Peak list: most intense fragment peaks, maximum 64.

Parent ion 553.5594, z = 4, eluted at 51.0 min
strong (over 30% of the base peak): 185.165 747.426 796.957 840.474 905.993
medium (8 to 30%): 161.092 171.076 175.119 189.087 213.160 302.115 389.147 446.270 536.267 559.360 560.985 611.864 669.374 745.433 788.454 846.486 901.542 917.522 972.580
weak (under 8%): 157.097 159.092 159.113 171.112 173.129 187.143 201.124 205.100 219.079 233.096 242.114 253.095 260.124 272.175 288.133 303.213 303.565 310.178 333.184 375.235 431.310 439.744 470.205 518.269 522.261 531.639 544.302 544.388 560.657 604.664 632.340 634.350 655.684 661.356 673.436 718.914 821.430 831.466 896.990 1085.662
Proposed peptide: VISTMSVGVDHLALDEIKKR
Estimated confidence: 99%
Runners-up: none found
Modifications: none | Molecular formula: C96H167N27O30S | Share of listed intensity explained: 71% | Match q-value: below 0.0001 | Protein match: Glyoxylate reductase/hydroxypyruvate reductase (GRHPR, F1MB84) | Taxon: Bos taurus | Order taken from the database: V1-I2, S3-T4
Peaks accounted for:
| m/z | ion |
|---|---|
| 157.097 | internal VG |
| 161.092 | internal ST-CO |
| 171.076 | internal ST-H2O |
| 173.129 | internal IS-CO |
| 175.119 | y1 |
| 185.165 | a2 |
| 189.087 | internal ST |
| 201.124 | internal IS |
| 205.100 | internal TM-CO |
| 213.160 | b2 |
| 219.079 | internal MS |
| 233.096 | internal TM |
| 303.213 | y2 |
| 431.310 | y3 |
| 531.639 | y14+++ |
| 544.388 | y4 |
| 560.657 | y15+++ |
| 611.864 | y10++ |
| 669.374 | y11++ |
| 673.436 | y5 |
| 718.914 | y12++ |
| 747.426 | y13++ |
| 788.454 | y6 |
| 796.957 | y14++ |
| 831.466 | y15-H2O++ |
| 840.474 | y15++ |
| 896.990 | y16-H2O++ |
| 901.542 | y7 |
| 905.993 | y16++ |
| 972.580 | y8 |
| 1085.662 | y9 |

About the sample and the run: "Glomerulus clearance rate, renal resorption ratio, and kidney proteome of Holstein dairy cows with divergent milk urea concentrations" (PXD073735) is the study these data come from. Sample organism: Bos taurus. Sample details: strain: German Holstein; material: kidney cortex and medulla; medium: total mixed ration, 15% crude protein. The proteins were cleaved with trypsin. The instrument used was Q Exactive HF.